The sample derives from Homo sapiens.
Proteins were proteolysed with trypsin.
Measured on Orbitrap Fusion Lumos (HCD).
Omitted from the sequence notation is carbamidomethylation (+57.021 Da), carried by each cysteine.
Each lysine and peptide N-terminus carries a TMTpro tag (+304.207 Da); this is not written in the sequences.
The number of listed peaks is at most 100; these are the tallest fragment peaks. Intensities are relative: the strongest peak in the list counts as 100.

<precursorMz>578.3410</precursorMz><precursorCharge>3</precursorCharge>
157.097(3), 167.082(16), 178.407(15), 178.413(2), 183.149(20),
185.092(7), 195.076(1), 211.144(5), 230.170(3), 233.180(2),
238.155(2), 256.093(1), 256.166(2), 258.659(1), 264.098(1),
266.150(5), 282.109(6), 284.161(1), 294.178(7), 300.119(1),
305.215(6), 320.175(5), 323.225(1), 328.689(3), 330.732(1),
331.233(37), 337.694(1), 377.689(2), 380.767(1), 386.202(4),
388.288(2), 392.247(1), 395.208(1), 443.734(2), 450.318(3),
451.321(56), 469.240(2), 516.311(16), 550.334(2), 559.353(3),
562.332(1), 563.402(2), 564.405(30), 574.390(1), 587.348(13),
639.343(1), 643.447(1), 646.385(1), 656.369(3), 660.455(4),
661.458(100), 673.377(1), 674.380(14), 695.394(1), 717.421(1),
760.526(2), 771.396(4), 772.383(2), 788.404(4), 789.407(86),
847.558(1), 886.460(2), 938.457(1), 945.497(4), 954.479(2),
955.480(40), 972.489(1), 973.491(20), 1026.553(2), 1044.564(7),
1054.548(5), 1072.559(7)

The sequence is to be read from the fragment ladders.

Precursor m/z 578.3410 at 3+ works out to 1732.001 Da neutral mass.

y series, C-terminal residue first, counted from water plus a proton (19.018):
y1 451.321: +432.303 = K(+304.21)
y2 564.405: +113.084 = L/I
y3 661.458: +97.053 = P
y4 760.526: +99.068 = V
y5 847.558: +87.032 = S
Last y ion to whole peptide (MH+): 885.45 = a stretch that the mass alone does not identify

b ions read from the N-terminal end; the starting point is a proton (1.007):
b2 516.311: +515.304 = a gap consistent with N + P, after taking off the terminal +304.21
b3 587.348: +71.037 = A
b4 674.380: +87.032 = S
b5 789.407: +115.027 = D
b6 886.460: +97.053 = P
b7 973.491: +87.031 = S
b8 1072.559: +99.068 = V
MH+ minus water minus the last b ion: 642.44 = a stretch that the mass alone does not identify

Sequence with mass gaps: [515.304]ASDPSVPLK. Read L as L or I.

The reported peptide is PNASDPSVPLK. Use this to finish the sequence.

- [TMTpro]-PN: calculated 515.303, observed 515.304
Calculated mass 1732.002 Da; observed 1732.001 Da.

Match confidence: almost certain, 99%
Assigned peaks: 157.097 is int. PS-CO, 167.082 is int. PS-H2O, 183.149 is int. PL-CO, 185.092 is int. PS, 211.144 is int. PL, 266.150 is int. PSV-H2O, 282.109 is int. SDP-H2O, 284.161 is int. PSV, 300.119 is int. SDP, 305.215 is cleaved tag, 331.233 is y3++, 380.767 is y4++, 451.321 is y1+, 516.311 is b2+, 559.353 is a3+, 564.405 is y2+, 587.348 is b3+, 643.447 is y3-H2O+, 646.385 is a4+, 656.369 is b4-H2O+, 661.458 is y3+, 674.380 is b4+, 760.526 is y4+, 771.396 is b5-H2O+, 772.383 is b5-NH3+, 789.407 is b5+, 847.558 is y5+, 886.460 is b6+, 945.497 is a7+, 955.480 is b7-H2O+, 973.491 is b7+, 1044.564 is a8+, 1054.548 is b8-H2O+, 1072.559 is b8+